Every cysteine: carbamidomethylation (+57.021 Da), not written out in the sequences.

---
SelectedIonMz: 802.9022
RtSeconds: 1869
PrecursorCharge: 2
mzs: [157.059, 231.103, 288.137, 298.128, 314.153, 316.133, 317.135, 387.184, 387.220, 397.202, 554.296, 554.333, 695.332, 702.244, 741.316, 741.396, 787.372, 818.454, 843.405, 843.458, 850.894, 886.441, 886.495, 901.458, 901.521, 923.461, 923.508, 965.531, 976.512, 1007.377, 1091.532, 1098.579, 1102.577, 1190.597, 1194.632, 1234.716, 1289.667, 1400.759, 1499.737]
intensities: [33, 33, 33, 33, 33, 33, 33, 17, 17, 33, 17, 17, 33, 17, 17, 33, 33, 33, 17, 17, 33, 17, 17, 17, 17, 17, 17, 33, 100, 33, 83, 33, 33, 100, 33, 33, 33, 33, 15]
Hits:
1. EWVVDPAIDLYER (confidence 90%)
PTMs: none | Molecular formula: C74H109N17O23 | Theoretical neutral mass: 1603.7882 Da | Cleavages seen: 5 of 12
Ion assignments:
- 288.137: a2
- 695.332: y5
- 976.512: y8
- 1091.532: y9
- 1190.597: y10
- 1289.667: y11

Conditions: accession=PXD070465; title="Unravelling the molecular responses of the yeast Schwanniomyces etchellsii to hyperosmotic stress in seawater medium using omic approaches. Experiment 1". The sample: organism: Schwanniomyces etchellsii; strain: CECT 11406; material: yeast cells. The protein sample was treated with trypsin for digestion. Recorded on TripleTOF 6600+.